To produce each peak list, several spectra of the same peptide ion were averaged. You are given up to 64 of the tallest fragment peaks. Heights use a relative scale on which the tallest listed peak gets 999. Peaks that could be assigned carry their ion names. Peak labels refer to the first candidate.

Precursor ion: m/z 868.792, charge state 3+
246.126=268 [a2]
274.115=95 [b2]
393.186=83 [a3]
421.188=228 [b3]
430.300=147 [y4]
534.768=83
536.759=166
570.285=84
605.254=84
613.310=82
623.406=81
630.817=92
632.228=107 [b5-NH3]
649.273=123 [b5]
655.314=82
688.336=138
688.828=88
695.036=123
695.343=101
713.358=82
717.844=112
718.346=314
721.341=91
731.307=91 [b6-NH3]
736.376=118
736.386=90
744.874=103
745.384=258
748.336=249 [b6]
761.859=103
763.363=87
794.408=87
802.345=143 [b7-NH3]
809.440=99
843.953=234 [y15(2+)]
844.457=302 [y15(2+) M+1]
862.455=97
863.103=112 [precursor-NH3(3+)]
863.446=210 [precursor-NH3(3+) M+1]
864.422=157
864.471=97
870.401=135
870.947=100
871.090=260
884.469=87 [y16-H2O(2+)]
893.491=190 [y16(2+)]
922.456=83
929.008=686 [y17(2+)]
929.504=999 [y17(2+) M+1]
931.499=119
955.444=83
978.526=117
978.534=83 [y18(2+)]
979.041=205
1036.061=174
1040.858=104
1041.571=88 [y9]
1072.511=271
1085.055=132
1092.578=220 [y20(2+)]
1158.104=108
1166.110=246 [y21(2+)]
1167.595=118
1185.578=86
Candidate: C(cam)LFNNVAVAANYLLNERPDLGIK
Assignment confidence: 0.90
Also possible: none
Modifications: carbamidomethylation on C1
Molecular formula: C116H186N32O34S
Monoisotopic mass: 2603.3530 Da
Matched intensity: 49%
Residues whose order the peaks leave open: C1-L2, A9-L14, N15-D19, L20-K23

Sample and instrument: Source species: Zea mays. How were the ions fragmented? By CID.